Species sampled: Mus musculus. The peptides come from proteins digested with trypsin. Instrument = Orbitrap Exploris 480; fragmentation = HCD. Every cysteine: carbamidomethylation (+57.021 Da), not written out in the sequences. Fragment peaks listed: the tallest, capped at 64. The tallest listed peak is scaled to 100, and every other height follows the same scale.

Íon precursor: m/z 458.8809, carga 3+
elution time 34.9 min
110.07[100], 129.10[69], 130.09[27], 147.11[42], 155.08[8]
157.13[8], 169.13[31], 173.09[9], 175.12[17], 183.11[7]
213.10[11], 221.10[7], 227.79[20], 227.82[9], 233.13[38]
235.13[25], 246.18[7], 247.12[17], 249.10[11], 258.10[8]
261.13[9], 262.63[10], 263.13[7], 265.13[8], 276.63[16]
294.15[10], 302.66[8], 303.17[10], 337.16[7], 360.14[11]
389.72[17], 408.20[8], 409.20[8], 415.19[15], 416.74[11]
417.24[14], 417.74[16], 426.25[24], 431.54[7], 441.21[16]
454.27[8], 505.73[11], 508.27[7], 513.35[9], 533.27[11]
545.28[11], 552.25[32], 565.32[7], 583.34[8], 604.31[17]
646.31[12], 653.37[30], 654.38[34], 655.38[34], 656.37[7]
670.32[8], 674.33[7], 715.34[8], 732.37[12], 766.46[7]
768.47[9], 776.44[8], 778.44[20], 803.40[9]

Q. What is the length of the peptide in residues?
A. 11 amino acid residues.

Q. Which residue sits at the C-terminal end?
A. Lysine (K).

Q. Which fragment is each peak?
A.
147.11,y1
294.15,y2
415.19,b3
552.25,b4
276.63,b4²⁺
441.21,b7²⁺
505.73,b8²⁺
129.10,y1-H2O
130.09,y1-NH3
646.31,y6-CH4SO
110.07,immonium H

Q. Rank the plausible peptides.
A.
1. REEHLSEEAM(ox)K (confidence 99%)